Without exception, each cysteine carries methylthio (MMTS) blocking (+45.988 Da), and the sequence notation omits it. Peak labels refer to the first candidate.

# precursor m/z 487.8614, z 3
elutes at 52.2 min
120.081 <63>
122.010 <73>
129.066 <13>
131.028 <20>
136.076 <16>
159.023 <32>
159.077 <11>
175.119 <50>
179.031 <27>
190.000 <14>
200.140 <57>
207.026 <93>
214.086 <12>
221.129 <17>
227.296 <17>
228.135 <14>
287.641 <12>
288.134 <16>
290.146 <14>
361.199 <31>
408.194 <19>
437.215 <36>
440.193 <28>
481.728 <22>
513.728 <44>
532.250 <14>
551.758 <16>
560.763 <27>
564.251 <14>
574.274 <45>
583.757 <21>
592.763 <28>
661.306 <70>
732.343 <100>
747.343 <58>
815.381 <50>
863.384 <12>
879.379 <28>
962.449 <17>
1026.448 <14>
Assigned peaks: 175.119 y1 +R, 290.146 y2 +D, 437.215 y3 +F, 574.274 y4 +H, 287.641 y4^2, 661.306 y5 +S, 732.343 y6 +A, 879.379 y7 +M[Oxidation], 440.193 y7^2, 1026.448 y8 +F, 513.728 y8^2, 564.251 y9^2 +T, 592.763 y10^2 +G, 207.026 b2 +CG, 815.381 y7-CH4SO, 408.194 y7-CH4SO^2, 962.449 y8-CH4SO, 481.728 y8-CH4SO^2, 532.250 y9-CH4SO^2, 560.763 y10-CH4SO^2, 583.757 y10-H2O^2, 122.010 a1, 179.031 a2, 129.066 GA internal, 159.077 GT internal, 120.081 F immonium
Candidate peptides:
1. CGAGTFM[Oxidation]ASHFDR, probability 99%
Mods: oxidation on M7 | Chemical formula: C60H88N18O19S3 | Precursor mass error: -0.8 ppm | Backbone bonds with an ion: 11 of 12 | Precursor neutral mass: 1460.562 Da

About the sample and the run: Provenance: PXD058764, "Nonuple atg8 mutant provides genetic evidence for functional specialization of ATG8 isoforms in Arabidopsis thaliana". Organism: Arabidopsis thaliana. Seedlings in ½ MS or nitrogen-free ½ MS overnight, 50 µM biotin 1 h; streptavidin pull-down, on-bead trypsin digestion; nanoLC C18 120 min gradient, Orbitrap Exploris 480 DDA with FAIMS (CV −45/−60/−75 V). Digestion: trypsin. Acquisition: HCD on Orbitrap Exploris 480.